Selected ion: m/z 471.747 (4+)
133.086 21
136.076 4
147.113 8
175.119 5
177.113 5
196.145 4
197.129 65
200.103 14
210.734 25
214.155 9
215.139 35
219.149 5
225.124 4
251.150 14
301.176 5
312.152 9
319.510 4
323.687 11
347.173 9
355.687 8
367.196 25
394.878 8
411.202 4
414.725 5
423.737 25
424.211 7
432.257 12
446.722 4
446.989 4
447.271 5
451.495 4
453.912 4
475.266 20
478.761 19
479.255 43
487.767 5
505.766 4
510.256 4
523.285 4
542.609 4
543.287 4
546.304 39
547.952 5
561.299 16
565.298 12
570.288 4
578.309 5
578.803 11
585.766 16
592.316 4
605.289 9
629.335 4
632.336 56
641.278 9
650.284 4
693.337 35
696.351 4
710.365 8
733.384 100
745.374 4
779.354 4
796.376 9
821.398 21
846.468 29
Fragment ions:
147.113 y1
432.257 y3
561.299 y4
632.336 y5
733.384 y6
367.196 y6^2
846.468 y7
423.737 y7^2
487.767 y8^2
523.285 y9^2
696.351 y12^2
510.256 y13^3
547.952 y14^3
543.287 y4-H2O
478.761 y8-H2O^2
479.255 y8-NH3^2
578.309 y10-H2O^2
578.803 y10-NH3^2
225.124 b2-H2O
475.266 b4-H2O
546.304 b5-H2O
693.337 b6-H2O
347.173 b6-H2O^2
821.398 b7-H2O
411.202 b7-H2O^2
446.722 b8-H2O^2
215.139 a2
200.103 int QA
251.150 int LH
Plausible peptides:
* EILHAM[Oxidation]QAQITAEREK | 99%
Matched intensity: 65%
Cleavages seen: 11 of 15
Species: Cupriavidus necator
Observed mass: 1882.959 Da
Order not fixed by the main ion series: E1-I2, A5-Q7, R14-E15

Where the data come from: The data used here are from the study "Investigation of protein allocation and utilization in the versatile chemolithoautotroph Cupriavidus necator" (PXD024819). The analysed material came from Cupriavidus necator H16. Sample conditions: strain: H16 (DSM 428); genome: GCA_000009285.2; material: whole cells; setting: chemostat steady state; medium: minimal medium, ammonium limitation (fructose carbon source); dilution rate: 0.20 per hour. The digestion used trypsin. The measurements used Q Exactive HF as the mass spectrometer and HCD for fragmentation.